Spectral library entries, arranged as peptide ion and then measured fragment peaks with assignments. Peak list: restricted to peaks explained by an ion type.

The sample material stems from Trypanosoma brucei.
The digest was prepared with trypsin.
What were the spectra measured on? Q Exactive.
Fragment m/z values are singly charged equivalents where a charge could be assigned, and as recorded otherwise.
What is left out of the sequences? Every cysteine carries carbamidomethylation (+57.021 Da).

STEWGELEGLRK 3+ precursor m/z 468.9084
102.056	27	immonium E
129.103	60	y1-H2O
130.087	16	y1-NH3
147.113	26	y1
159.092	48	immonium W
161.092	36	a2
171.077	33	b2-H2O
189.087	26	b2
303.214	18	y2
358.230	15	y6++
473.321	49	y4
602.364	49	y5
715.445	42	y6
901.511	100	y8
1070.566	22	y9-NH3
1087.592	55	y9
1198.624	43	y10-H2O
1216.632	17	y10
Est. probability: 99%

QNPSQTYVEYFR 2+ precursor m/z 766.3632
101.072	17	a1
102.056	7	immonium E
120.081	17	immonium F
136.076	21	immonium Y
157.097	5	int(PS-CO)
175.119	26	y1
185.092	6	int(PS)
198.088	23	int(SQ-H2O)
212.103	7	int(NP)
216.098	12	int(SQ)
225.099	25	b2-H2O
226.083	17	b2-NH3
243.109	17	b2
295.141	9	int(PSQ-H2O)
313.151	4	int(PSQ)
322.187	4	y2
485.253	12	y3
614.293	17	y4
713.368	29	y5
876.427	30	y6
977.472	43	y7
1088.511	4	y8-NH3
1105.538	14	y8
1192.565	17	y9
1289.617	100	y10
Est. probability: 99%

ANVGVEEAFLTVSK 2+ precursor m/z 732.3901
120.081	11	immonium F
129.103	20	y1-H2O
130.087	5	y1-NH3
147.113	9	y1
157.098	8	int(VG)
158.093	7	a2
169.061	16	b2-NH3
186.088	100	b2
186.123	6	int(NV-CO)
201.123	6	int(TV)
214.119	5	int(NV)
229.118	4	int(VE)
234.145	15	y2
271.140	4	int(NVG)
285.156	11	b3
325.152	19	b4-NH3
330.133	7	int(EEA)
342.177	15	b4
413.250	5	a5
424.219	5	b5-NH3
434.262	20	y4
441.247	3	b5
547.346	10	y5
694.415	9	y6
765.451	15	y7
894.493	23	y8
1005.526	7	y9-H2O
1023.539	57	y9
1122.610	7	y10
1179.630	43	y11
Est. probability: 99%

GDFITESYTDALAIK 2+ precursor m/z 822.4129
120.081	100	immonium F
129.102	17	y1-H2O
130.087	21	y1-NH3
136.076	11	immonium Y
147.113	28	y1
215.139	7	int(IT)
260.197	4	y2
320.124	48	b3
331.234	11	y3
362.208	5	int(FIT)
405.216	5	a4
433.208	5	b4
444.319	6	y4
515.358	9	y5
731.429	16	y7
894.491	8	y8
981.525	22	y9
1110.576	11	y10
1211.616	45	y11
Est. probability: 99%